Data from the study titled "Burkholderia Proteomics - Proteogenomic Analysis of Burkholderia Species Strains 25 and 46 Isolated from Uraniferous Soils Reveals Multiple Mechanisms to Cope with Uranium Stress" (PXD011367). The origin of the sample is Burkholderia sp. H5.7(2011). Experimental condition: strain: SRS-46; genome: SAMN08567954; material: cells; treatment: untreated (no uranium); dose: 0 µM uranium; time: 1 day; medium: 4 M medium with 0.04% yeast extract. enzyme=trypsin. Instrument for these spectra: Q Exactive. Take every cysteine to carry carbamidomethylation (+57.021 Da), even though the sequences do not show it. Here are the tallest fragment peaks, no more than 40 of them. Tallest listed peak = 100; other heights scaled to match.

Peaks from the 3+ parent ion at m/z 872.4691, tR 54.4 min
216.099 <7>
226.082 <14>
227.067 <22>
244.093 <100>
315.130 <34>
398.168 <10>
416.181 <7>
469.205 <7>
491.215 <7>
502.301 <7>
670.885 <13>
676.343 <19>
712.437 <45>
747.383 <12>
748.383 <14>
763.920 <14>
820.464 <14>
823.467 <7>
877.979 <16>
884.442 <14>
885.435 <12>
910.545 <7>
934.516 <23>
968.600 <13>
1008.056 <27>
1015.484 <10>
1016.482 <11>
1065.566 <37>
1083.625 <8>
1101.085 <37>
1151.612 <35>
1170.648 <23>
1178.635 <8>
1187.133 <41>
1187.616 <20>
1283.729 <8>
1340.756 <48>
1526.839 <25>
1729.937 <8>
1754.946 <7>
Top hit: DQATADFLNLWGLSDKQPLNQIK
Confidence: good, 90%
Modified residues: none
Chemical formula: C117H183N31O37
Theoretical neutral mass: 2614.3391 Da
Precursor error: +17.7 ppm
Matched intensity: 54%
Backbone bonds with an ion: 12 of 22
Measured neutral mass: 2614.385 Da
Labelled peaks: 216.099 (a2), 226.082 (b2-H2O), 227.067 (b2-NH3), 244.093 (b2), 315.130 (b3), 398.168 (b4-H2O), 416.181 (b4), 469.205 (b5-H2O), 502.301 (y4), 670.885 (y12++), 712.437 (y6), 763.920 (y13++), 820.464 (y14++), 823.467 (y7-NH3), 968.600 (y8), 1083.625 (y9), 1170.648 (y10), 1283.729 (y11), 1340.756 (y12), 1526.839 (y13)